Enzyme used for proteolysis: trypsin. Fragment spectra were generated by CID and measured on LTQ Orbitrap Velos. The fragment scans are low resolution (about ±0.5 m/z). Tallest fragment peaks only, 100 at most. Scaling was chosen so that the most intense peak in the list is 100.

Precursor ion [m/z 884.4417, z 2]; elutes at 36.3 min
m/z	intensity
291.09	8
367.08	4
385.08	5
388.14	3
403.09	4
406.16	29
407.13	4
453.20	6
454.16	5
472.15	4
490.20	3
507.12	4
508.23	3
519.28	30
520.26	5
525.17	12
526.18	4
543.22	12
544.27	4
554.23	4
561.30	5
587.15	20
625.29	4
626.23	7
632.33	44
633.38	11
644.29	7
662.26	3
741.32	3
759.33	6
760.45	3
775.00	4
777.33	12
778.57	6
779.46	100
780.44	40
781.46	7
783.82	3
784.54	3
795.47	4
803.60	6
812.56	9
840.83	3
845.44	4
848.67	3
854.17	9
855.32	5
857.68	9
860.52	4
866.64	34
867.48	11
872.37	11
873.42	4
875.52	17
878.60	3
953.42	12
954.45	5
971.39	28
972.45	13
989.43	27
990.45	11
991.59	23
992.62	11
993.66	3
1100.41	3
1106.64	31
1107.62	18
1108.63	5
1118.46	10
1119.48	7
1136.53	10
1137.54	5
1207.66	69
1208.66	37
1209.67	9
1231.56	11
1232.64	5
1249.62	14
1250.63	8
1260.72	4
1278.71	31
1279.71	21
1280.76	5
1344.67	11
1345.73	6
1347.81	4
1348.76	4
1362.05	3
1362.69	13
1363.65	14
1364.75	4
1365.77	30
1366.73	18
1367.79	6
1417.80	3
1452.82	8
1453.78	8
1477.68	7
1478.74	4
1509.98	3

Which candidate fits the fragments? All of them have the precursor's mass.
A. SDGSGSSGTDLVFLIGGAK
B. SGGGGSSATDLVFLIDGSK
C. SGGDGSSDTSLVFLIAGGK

B (SGGGGSSATDLVFLIDGSK).

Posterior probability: 99%
Explained peaks:
291.09 y3
406.16 y4
519.28 y5
632.33 y6
779.46 y7
878.60 y8
991.59 y9
1106.64 y10
1207.66 y11
1278.71 y12
1365.77 y13
1452.82 y14
812.56 y17++
403.09 b6
490.20 b7
561.30 b8
662.26 b9
777.33 b10
989.43 b12
1136.53 b13
1249.62 b14
1362.69 b15
1477.68 b16
388.14 y4-H2O
860.52 y8-H2O
1260.72 y12-H2O
1347.81 y13-H2O
1348.76 y13-NH3
385.08 b6-H2O
472.15 b7-H2O
543.22 b8-H2O
644.29 b9-H2O
759.33 b10-H2O
872.37 b11-H2O
971.39 b12-H2O
1118.46 b13-H2O
1231.56 b14-H2O
1344.67 b15-H2O
875.52 precursor-H2O++
407.13 y4 13C
520.26 y5 13C
544.27 b8-H2O 13C
633.38 y6 13C
760.45 b10-H2O 13C
780.44 y7 13C
873.42 b11-H2O 13C
972.45 b12-H2O 13C
990.45 b12 13C
992.62 y9 13C
1107.62 y10 13C
1119.48 b13-H2O 13C
1137.54 b13 13C
1208.66 y11 13C
1232.64 b14-H2O 13C
1250.63 b14 13C
1279.71 y12 13C
1345.73 b15-H2O 13C
1366.73 y13 13C
1453.78 y14 13C
1478.74 b16 13C